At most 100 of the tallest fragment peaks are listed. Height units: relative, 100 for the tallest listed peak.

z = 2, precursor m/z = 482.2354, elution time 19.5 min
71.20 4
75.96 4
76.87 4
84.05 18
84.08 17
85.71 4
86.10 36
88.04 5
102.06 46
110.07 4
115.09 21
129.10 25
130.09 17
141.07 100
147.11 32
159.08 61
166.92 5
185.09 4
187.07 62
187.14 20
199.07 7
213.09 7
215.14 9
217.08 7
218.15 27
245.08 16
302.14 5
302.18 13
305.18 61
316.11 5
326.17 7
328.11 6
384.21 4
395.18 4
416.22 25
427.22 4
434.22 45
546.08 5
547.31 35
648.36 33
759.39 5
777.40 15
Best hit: ADETLESAK, very high, 99%
PTMs: none
Elemental formula: C39H66N10O18
Monoisotopic mass: 962.4557 Da
Error: +0.6 ppm
Intensity explained: 75%
Order taken from the database: A1-D2
Fragment annotation: 187.07 [b2] | 305.18 [y3] | 159.08 [a2] | 102.06 [imm. E] | 434.22 [y4] | 86.10 [imm. L/I] | 547.31 [y5] | 648.36 [y6] | 147.11 [y1] | 218.15 [y2] | 416.22 [y4-H2O] | 129.10 [y1-H2O] | 187.14 [internal TL-CO] | 84.05 [imm. E-H2O] | 130.09 [y1-NH3] | 84.08 [imm. K-NH3] | 245.08 [internal DE] | 777.40 [y7] | 215.14 [internal TL] | 217.08 [internal ES] | 199.07 [internal ES-H2O] | 316.11 [b3] | 759.39 [y7-H2O] | 88.04 [imm. D]

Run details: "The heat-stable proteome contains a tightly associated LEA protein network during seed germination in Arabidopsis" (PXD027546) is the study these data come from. This one is from Arabidopsis thaliana. Sample conditions: strain: Col-0; genotype: wild type; extract: heat-stable protein fraction. Proteins were proteolysed with trypsin. Acquisition: HCD on Q Exactive HF.